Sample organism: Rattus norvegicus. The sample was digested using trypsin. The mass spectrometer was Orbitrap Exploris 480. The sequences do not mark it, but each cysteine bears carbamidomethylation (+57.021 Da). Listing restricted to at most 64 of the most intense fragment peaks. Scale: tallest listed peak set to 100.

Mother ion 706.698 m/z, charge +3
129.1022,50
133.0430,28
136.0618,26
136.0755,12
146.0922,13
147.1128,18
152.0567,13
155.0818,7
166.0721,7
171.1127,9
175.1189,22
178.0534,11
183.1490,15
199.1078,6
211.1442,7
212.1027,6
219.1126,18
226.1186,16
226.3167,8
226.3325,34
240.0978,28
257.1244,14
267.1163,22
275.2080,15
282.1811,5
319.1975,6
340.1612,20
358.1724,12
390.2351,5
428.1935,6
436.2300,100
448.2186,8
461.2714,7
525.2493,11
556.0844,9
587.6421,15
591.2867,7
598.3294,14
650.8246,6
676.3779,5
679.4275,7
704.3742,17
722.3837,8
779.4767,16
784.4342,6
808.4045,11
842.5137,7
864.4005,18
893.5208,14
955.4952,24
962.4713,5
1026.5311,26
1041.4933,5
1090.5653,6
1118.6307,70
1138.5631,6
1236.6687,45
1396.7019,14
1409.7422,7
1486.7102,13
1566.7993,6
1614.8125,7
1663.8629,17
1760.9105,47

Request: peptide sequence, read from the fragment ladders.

The precursor, m/z 706.698 with charge state 3+, has neutral mass 2117.072 Da.

From a start of water plus a proton (19.018), the y ions read from the C-terminal end:
y1 147.1128: +128.0950 = K
y2 275.2080: +128.0952 = K
y3 390.2351: +115.0271 = D
y4 461.2714: +71.0363 = A
y5 598.3294: +137.0580 = H
y7 784.4342: +186.1048 = possibly S + V (order not shown)
y9 955.4952: +171.0610 = possibly G + N (order not shown)
y10 1026.5311: +71.0359 = A
y12 1236.6687: +210.1376 = possibly L/I + P (order not shown)
y13 1396.7019: +160.0332 = C(+57.02)
y15 1566.7993: +170.0974 = possibly A + V, or G + L/I (order not shown)
y16 1663.8629: +97.0636 = P
y17 1760.9105: +97.0476 = P
End of the y ladder to MH+: 357.17 = unidentified residues

In the b series, reading runs from the N-terminus and begins at a proton (1.007):
b2 257.1244: +256.1171 = perhaps Q + Q
b3 358.1724: +101.0480 = T
b(n) 722.3837: +364.2113 = unidentified residues

These singly charged ions give only part of the sequence: (256.1171 Da)TPP(170.0974 Da)C(210.1376 Da)A(171.0610 Da)(186.1048 Da)HADKK.

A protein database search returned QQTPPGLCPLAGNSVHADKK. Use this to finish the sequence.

The gap of 256.1171 is QQ, calculated 256.117.
The gap of 170.0974 is GL, calculated 170.106.
The gap of 210.1376 is PL, calculated 210.137.
The gap of 171.0610 is GN, calculated 171.064.
The gap of 186.1048 is SV, calculated 186.100.
Peptide mass: 2117.069 Da (calculated).

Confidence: almost certain, 99%
Annotated peaks: 129.1022 y1-H2O, 133.0430 imm(C(cam)), 147.1128 y1, 240.0978 b2-NH3, 257.1244 b2, 275.2080 y2, 282.1811 int(PLA), 340.1612 b3-H2O, 358.1724 b3, 390.2351 y3, 428.1935 int(PGLC), 461.2714 y4, 525.2493 int(PPGLC), 587.6421 y17^3+, 591.2867 b6-H2O, 598.3294 y5, 704.3742 b7-H2O, 722.3837 b7, 784.4342 y7, 864.4005 b8-H2O, 955.4952 y9, 1026.5311 y10, 1236.6687 y12, 1396.7019 y13, 1566.7993 y15, 1663.8629 y16, 1760.9105 y17
Probable second peptide in the scan: YMPQNPHIIATK, 2+, precursor 706.87. Ions: 319.1975 y3, 779.4767 y7, 893.5208 y8, 1118.6307 y10